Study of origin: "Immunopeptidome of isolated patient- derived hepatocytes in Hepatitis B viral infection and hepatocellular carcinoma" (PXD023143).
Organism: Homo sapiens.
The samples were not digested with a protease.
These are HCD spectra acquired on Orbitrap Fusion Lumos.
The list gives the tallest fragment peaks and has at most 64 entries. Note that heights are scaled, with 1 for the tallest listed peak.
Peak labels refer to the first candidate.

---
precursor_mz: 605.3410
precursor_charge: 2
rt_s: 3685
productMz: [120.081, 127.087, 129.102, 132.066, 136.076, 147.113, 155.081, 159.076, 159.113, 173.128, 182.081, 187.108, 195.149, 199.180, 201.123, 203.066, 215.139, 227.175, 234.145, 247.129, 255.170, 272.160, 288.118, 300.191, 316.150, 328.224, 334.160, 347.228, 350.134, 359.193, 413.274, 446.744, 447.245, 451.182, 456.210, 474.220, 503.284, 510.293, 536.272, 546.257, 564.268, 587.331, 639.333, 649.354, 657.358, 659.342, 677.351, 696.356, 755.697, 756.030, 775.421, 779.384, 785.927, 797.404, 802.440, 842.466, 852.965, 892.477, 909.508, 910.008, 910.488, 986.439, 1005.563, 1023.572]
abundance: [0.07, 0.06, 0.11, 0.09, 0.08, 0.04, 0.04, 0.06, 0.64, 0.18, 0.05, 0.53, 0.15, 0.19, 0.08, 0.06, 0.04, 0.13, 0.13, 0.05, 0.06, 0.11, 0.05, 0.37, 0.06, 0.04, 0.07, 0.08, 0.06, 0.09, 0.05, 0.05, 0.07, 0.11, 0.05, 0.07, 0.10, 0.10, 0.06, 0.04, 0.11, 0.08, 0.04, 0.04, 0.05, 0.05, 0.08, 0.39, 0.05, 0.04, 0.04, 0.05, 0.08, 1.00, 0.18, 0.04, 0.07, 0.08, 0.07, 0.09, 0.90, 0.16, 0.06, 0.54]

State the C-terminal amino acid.
K = lysine.

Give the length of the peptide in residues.
Residue count: 11.

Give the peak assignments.
129.10: y1-H2O; 136.08: immonium Y; 147.11: y1; 159.08: internal-TG; 159.11: a2; 173.13: internal-IS-CO; 187.11: b2; 199.18: internal-IL-CO; 201.12: internal-IS; 215.14: internal-LT; 227.18: internal-IL; 234.15: y2; 272.16: internal-LTG; 288.12: internal-TGE; 300.19: b3; 328.22: internal-ILT; 347.23: y3; 350.13: internal-GEY; 413.27: b4; 446.74: y8-H2O^2; 451.18: internal-TGEY; 503.28: y9-H2O^2; 510.29: y4; 639.33: y5; 696.36: y6; 797.40: y7; 892.48: y8-H2O; 910.49: y8; 1005.56: y9-H2O; 1023.57: y9

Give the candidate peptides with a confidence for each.
SVILTGEYISK
Probability correct: 99%

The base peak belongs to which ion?
m/z 797.404 is assigned as y7, that is, the last 7 residues (TGEYISK), charge 1+.

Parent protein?
Actin-binding LIM protein 3 (ABLIM3, O94929), residues 182 to 192.

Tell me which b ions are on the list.
b2, b3 and b4.